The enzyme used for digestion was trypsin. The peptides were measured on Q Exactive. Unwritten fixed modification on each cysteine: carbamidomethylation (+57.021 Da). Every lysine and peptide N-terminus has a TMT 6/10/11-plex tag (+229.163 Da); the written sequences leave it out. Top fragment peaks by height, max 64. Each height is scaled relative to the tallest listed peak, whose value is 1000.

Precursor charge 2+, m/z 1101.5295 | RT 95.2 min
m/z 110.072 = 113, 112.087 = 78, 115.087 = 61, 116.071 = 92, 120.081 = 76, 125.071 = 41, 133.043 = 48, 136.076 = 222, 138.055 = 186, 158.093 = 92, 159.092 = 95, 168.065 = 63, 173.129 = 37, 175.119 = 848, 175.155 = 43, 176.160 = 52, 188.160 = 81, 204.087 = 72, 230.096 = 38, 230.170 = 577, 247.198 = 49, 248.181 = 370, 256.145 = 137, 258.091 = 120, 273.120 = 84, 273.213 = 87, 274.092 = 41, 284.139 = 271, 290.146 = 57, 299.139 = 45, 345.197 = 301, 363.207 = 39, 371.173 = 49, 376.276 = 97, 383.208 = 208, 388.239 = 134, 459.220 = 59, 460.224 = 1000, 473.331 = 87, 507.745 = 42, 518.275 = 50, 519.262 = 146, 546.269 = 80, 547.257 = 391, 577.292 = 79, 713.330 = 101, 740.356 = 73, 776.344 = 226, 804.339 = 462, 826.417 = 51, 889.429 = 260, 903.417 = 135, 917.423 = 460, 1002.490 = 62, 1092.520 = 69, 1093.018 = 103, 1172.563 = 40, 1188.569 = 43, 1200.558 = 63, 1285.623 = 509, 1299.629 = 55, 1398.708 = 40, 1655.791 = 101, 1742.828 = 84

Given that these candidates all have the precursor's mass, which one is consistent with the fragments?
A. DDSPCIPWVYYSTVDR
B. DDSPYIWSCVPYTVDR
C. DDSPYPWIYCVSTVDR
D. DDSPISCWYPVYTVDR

It's A: DDSPCIPWVYYSTVDR. How many b and y ions match? 18 for A, 7 for B, 8 for C and 7 for D.

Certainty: highly likely, 90%
Explained peaks: 112.087 -> imm. R-17, 133.043 -> imm. C(cam), 136.076 -> imm. Y, 158.093 -> y1-17, 159.092 -> imm. W, 175.119 -> y1, 230.096 -> int(PC-28), 230.170 -> whole tag, 256.145 -> int(PW-28), 258.091 -> int(PC), 273.120 -> y2-17, 284.139 -> int(PW), 290.146 -> y2, 345.197 -> b1, 371.173 -> int(PCI), 383.208 -> int(PWV), 460.224 -> b2, 519.262 -> a3, 546.269 -> int(PWVY), 547.257 -> b3, 577.292 -> y5, 740.356 -> y6, 776.344 -> a5, 804.339 -> b5, 889.429 -> a6, 903.417 -> y7, 917.423 -> b6, 1002.490 -> y8, 1092.520 -> precursor-18(2+), 1093.018 -> precursor-17(2+), 1172.563 -> a8, 1188.569 -> y9, 1200.558 -> b8, 1285.623 -> y10, 1299.629 -> b9, 1398.708 -> y11, 1655.791 -> y13, 1742.828 -> y14